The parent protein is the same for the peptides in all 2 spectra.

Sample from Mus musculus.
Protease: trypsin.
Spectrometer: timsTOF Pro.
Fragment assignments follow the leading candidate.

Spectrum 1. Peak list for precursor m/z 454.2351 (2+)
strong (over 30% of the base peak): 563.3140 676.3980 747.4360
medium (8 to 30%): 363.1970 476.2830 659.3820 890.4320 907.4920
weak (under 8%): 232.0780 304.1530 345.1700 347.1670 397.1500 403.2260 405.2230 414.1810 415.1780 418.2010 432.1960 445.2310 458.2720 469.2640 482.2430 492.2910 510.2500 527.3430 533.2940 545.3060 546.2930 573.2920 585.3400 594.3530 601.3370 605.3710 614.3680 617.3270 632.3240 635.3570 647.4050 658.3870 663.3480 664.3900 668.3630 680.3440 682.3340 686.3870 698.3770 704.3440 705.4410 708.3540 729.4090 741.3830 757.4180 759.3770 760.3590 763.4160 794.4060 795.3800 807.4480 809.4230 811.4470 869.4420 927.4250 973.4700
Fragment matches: 232.08 -> b2, 363.20 -> y3, 414.18 -> b4-H2O, 432.20 -> b4, 445.23 -> p-H2O(2+), 458.27 -> y4-H2O, 476.28 -> y4, 545.31 -> y5-H2O, 546.29 -> y5-NH3, 563.31 -> y5, 658.39 -> y6-H2O, 676.40 -> y6, 747.44 -> y7
Candidate sequences:
#1 C(+57.02)ALSITSR - 0.99

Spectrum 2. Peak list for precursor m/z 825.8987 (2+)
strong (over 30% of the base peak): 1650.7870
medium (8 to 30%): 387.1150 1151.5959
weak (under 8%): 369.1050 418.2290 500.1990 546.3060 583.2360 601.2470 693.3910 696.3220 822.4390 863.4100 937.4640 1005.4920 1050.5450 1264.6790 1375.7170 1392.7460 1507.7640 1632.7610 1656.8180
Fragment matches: 369.11 -> b3-H2O, 387.12 -> b3, 418.23 -> y4, 500.20 -> b4, 583.24 -> b5-H2O, 601.25 -> b5, 693.39 -> y6, 696.32 -> b6-H2O, 822.44 -> y7, 937.46 -> y8, 1050.55 -> y9, 1151.60 -> y10, 1264.68 -> y11, 1375.72 -> y12-NH3, 1392.75 -> y12, 1507.76 -> y13, 1650.79 -> p
Candidate sequences:
#1 (+27.99)-DDQITLDEFKEAAK - 0.85

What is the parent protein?
Visinin-like protein 1 (Vsnl1, P62761).

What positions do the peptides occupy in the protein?
CALSITSR (87-94), DDQITLDEFKEAAK (163-176).

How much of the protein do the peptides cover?
Together they cover 22 out of 191 residues (12%).